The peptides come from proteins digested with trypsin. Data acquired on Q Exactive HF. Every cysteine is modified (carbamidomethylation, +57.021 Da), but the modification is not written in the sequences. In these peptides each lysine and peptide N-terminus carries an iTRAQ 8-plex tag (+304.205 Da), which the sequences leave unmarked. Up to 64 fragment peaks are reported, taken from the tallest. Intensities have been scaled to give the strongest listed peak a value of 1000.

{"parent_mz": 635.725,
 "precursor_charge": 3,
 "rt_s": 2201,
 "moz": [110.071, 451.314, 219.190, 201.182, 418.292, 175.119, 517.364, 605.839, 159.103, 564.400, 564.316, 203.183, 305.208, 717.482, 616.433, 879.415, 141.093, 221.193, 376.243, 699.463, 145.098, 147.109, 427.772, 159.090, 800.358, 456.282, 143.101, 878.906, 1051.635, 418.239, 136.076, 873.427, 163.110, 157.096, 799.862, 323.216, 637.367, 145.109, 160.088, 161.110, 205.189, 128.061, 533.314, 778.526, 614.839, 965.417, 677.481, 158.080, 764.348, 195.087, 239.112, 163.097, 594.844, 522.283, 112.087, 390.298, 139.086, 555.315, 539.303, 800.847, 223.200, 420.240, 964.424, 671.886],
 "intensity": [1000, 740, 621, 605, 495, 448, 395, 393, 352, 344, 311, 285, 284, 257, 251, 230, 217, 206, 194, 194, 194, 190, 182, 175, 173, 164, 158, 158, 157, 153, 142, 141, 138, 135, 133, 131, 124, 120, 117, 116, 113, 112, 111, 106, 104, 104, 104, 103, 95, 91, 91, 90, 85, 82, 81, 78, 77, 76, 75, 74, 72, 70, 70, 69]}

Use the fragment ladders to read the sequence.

The precursor is at m/z 635.725, its charge is 3+, and its neutral mass is 1904.153 Da.

The y ions, taken from the C-terminus, build up from water plus a proton (19.018):
y1 451.314: +432.296 = K(+304.21)
y2 564.400: +113.086 = L/I
y3 677.481: +113.081 = L/I
y4 778.526: +101.045 = T
y? 1051.635: +273.109 = possibly C(+57.02) + L/I, or S + W
Difference between MH+ and the last y ion: 853.53 = an unread stretch

b fragments, read from the N-terminus, starting with one proton (1.007):
b1 418.292: +417.285 = L/I with the terminal +304.21
b2 517.364: +99.072 = V
b3 616.433: +99.069 = V
b4 717.482: +101.049 = T

Joining the ladders at b 717.482 and y 1051.635: 137.05 = H

From these steps alone: LVVTH[gap 273.109]TLLK. I and L are not distinguished.

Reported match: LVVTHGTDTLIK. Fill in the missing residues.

- GTD: calculated 273.096, observed 273.109
Its calculated mass is 1904.156 Da, and the precursor gives 1904.153.

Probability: 99%
Explained peaks: 110.07 (immonium H), 195.09 (int HG), 239.11 (int TH), 305.21 (tag ion), 390.30 (a1), 418.29 (b1), 427.77 (b5++), 451.31 (y1), 456.28 (b6++), 517.36 (b2), 555.32 (b8-H2O++), 564.32 (b8++), 564.40 (y2), 594.84 (y8++), 605.84 (b9-H2O++), 614.84 (b9++), 616.43 (b3), 677.48 (y3), 699.46 (b4-H2O), 717.48 (b4), 778.53 (y4), 1051.64 (y7)